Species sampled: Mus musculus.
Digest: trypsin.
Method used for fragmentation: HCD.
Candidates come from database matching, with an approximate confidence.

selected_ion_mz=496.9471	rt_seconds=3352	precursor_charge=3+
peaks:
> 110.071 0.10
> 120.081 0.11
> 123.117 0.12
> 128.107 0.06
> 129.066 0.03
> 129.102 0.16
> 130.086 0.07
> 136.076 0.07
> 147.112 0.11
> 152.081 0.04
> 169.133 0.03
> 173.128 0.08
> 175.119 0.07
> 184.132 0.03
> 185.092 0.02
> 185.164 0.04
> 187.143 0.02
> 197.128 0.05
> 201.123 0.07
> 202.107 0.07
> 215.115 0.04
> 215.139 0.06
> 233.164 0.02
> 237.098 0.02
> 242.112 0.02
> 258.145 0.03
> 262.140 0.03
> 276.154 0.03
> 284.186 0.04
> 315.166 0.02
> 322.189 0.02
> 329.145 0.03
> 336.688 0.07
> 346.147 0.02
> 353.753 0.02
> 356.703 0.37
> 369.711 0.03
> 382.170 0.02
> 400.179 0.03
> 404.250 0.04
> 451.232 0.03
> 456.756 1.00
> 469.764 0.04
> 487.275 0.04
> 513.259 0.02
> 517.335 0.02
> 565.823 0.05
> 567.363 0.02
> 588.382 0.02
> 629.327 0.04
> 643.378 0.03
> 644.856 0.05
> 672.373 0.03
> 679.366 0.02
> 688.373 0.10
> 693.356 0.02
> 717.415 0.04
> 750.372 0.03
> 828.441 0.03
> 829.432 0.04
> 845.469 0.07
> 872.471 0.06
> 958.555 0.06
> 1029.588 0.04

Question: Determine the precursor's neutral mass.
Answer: It is 1487.819 Da, since (m/z − 1.00728) × 3 gives that value.

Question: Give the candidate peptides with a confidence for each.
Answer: ISGTTALQEALKEK [0.99]

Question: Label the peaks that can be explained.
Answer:
147.112,y1
276.154,y2
404.250,y3
517.335,y4
717.415,y6
845.469,y7
958.555,y8
1029.588,y9
565.823,y10++
644.856,y12++
688.373,y13++
201.123,b2
258.145,b3
129.102,y1-H2O
130.086,y1-NH3
828.441,y7-NH3
679.366,y13-H2O++
513.259,b6-H2O
173.128,a2
329.145,int(QEA)

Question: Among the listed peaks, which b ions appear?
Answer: b2 and b3.

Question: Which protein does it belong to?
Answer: CAP-Gly domain-containing linker protein 1 (Clip1, Q922J3), residues 346 to 359; the same sequence is also encoded elsewhere (other genes: 1).

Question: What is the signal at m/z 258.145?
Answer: m/z 258.145 is due to b3, that is, the first 3 residues (ISG), charge 1+.